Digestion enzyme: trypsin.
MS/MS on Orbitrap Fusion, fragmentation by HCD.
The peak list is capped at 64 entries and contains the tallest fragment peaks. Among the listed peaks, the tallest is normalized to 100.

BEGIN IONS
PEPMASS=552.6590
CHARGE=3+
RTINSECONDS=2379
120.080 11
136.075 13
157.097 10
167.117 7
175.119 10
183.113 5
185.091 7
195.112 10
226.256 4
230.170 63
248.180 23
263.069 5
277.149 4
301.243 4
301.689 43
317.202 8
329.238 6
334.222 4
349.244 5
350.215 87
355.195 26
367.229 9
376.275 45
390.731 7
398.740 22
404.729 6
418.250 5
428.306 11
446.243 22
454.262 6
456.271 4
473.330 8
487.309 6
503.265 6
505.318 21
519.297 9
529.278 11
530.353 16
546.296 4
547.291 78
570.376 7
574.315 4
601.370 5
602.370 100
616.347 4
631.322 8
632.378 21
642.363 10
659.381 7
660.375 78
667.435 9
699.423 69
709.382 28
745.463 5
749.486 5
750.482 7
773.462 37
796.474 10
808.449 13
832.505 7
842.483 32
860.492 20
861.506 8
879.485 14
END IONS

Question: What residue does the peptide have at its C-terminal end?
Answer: It is lysine (K).

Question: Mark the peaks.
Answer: y(3) = 602.370; y(4) 2+ = 350.215; b(4) = 660.375; b(3) = 547.291; y(4) = 699.423; whole tag = 230.170; y(1) = 376.275; y(3) 2+ = 301.689; b(5) = 773.462; b(6)-H2O = 842.483; y(5) 2+ = 398.740; b(2) = 446.243; a(4) = 632.378; y(2) = 505.318; b(6) = 860.492; b(3)-H2O = 529.278; y(5) = 796.474; internal SP-CO = 157.097; b(4)-H2O = 642.363; internal PP = 195.112; a(3) = 519.297; b(1) = 317.202; internal PP-CO = 167.117; internal SP = 185.091; y(2)-H2O = 487.309; a(2) = 418.250; a(5) = 745.463

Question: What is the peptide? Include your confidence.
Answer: [+229.1629]-SETILSPPPEK[+229.1629]
How sure: high, 99%

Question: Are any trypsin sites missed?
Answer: Missed sites: 0.

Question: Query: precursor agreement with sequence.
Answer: Against the calculated m/z of 552.6589, the error is +0.3 ppm.

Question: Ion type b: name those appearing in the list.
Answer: b1, b2, b3, b4, b5 and b6.

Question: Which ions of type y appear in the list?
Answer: y1, y2, y3, y4 and y5.